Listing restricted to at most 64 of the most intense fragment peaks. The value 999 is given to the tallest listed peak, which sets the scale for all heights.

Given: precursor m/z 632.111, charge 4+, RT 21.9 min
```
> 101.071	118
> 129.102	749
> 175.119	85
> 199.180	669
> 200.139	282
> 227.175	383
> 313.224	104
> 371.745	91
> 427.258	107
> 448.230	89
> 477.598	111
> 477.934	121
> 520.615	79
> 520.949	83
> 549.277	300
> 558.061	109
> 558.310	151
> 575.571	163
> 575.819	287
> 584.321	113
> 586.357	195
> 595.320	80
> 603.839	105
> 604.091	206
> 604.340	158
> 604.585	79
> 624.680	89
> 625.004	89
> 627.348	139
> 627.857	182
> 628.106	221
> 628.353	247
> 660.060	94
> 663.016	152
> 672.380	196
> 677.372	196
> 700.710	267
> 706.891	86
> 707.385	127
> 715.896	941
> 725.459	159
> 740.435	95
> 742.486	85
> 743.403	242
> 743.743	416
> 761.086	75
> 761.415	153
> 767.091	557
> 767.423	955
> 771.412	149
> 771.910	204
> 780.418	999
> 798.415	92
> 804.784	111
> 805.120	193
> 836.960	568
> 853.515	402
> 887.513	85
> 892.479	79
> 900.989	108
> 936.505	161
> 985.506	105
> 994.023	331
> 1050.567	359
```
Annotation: 175.119: y1; 448.230: y3; 549.277: y4; 677.372: y5; 887.513: y7; 586.357: y9^2; 672.380: y11^2; 715.896: y12^2; 477.598: y12^3; 780.418: y13^2; 520.615: y13^3; 836.960: y14^2; 558.310: y14^3; 900.989: y15^2; 936.505: y16^2; 624.680: y16^3; 994.023: y17^2; 663.016: y17^3; 1050.567: y18^2; 700.710: y18^3; 743.403: y19^3; 767.091: y20^3; 575.571: y20^4; 804.784: y21^3; 603.839: y21^4; 227.175: b2; 725.459: b7; 853.515: b8; 427.258: b8^2; 706.891: y12-18^2; 707.385: y12-17^2; 771.412: y13-18^2; 771.910: y13-17^2; 892.479: y15-17^2; 985.506: y17-17^2; 199.180: a2; 627.857: precursor-17^4; 200.139: int(AK); 313.224: int(LAK); 101.071: Q immonium; 477.934: y12^3+i; 520.949: y13^3+i; 575.819: y20^4+i; 604.091: y21^4+i; 604.340: y21^4+2i; 628.106: precursor-17^4+i; 628.353: precursor-17^4+2i; 743.743: y19^3+i; 767.423: y20^3+i; 805.120: y21^3+i
Potential peptides:
* LLAKIDAQLESGDRKPIKTWSR, probability 99%
Theoretical neutral mass: 2524.4126 Da
Share of listed intensity explained: 86%
Protein: Small ribosomal subunit protein uS19 (rpsS, B2UMT6)
Organism: Akkermansia muciniphila

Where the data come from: The analysed material came from Akkermansia muciniphila ATCC BAA-835. Sample conditions: strain: MucT (ATCC BAA-835); material: cells; medium: basal medium; treatment: vehicle control; time: 21 h. Digestion: trypsin. Instrument: Orbitrap Exploris 480, HCD.